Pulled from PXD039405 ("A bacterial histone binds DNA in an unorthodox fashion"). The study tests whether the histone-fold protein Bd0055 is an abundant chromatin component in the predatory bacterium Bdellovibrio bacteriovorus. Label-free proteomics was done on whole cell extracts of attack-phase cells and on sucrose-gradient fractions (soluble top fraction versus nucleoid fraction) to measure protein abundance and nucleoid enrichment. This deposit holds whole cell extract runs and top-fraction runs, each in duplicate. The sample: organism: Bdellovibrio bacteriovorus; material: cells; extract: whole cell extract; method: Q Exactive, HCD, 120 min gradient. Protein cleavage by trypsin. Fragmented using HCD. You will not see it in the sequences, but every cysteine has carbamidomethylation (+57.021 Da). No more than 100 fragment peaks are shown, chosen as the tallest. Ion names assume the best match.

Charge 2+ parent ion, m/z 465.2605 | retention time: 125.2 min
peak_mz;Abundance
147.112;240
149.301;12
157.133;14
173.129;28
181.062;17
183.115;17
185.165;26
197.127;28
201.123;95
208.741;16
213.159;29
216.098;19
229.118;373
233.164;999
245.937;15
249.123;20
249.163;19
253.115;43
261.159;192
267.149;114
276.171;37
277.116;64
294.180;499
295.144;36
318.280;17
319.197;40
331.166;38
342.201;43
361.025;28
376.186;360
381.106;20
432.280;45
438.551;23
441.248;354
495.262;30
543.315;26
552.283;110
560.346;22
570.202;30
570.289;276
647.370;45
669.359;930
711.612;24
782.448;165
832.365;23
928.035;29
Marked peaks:
- 233.164: a2
- 669.359: y5
- 294.180: y2
- 229.118: VE internal
- 376.186: VEF internal
- 441.248: y3
- 570.289: y4
- 147.112: y1
- 261.159: b2
- 782.448: y6
- 267.149: FF-CO internal
- 552.283: y4-H2O
- 201.123: VE-CO internal
- 277.116: EF internal
- 342.201: IVE internal
- 276.171: y2-H2O
- 295.144: FF internal
- 213.159: IV internal
- 185.165: IV-CO internal
- 249.123: EF-CO internal
Call: FIVEFFK
ID confidence: very high
Modifications: none
Elemental formula: C49H68N8O10
Theoretical neutral mass: 928.5058 Da
Mass error: +0.7 ppm
Cleavages seen: 6 of 6
From protein: Uncharacterized protein (B9G79_09545, A0A1Z3N8J3)
Location: 26-32
Observed mass: 928.506 Da
Order not shown by the fragments: none